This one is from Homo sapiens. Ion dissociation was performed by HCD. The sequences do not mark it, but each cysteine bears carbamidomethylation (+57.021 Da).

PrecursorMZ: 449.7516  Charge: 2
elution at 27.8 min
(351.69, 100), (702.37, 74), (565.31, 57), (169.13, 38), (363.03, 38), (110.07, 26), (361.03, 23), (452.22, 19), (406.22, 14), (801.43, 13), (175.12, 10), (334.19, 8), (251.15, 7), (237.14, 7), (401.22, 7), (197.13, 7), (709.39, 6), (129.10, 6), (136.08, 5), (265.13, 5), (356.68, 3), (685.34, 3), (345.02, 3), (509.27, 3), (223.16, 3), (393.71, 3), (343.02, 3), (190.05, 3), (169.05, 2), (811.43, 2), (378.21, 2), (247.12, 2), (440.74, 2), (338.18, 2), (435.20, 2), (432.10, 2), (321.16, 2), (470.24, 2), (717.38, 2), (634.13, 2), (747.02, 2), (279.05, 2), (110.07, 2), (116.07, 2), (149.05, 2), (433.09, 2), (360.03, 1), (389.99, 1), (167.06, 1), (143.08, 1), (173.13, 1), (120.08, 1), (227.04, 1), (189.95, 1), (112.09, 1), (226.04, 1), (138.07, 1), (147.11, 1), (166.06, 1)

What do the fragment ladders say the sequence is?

For the precursor at m/z 449.7516 in charge state 2+, the neutral mass is 897.489 Da.

y ladder (C-terminus first), start = water + proton (19.018):
y1 175.12: +156.10 = R
y2 338.18: +163.06 = Y
y3 452.22: +114.04 = N
y4 565.31: +113.09 = L/I
y5 702.37: +137.06 = H
y6 801.43: +99.06 = V
From the last y ion to the whole peptide (MH+): 97.07 = P

Reading from the N-terminal end, the b series starts at a proton (1.007):
b2 197.13: +196.12 = a gap, perhaps P + V
b3 334.19: +137.06 = H

Peptide: PVHLNYR | calculated mass: 897.482 Da. Note that the steps do not separate L from I.

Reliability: very high
Interpreted peaks: imm(H) (110.07) | imm(R-NH3) (112.09) | imm(Y) (136.08) | a2 (169.13) | y1 (175.12) | b2 (197.13) | int HL-CO (223.16) | int VH (237.14) | int HL (251.15) | y2-NH3 (321.16) | b3 (334.19) | y2 (338.18) | y5++ (351.69) | y6++ (401.22) | y3-NH3 (435.20) | prec-H2O++ (440.74) | y3 (452.22) | y4 (565.31) | y5-NH3 (685.34) | y5 (702.37) | y6 (801.43)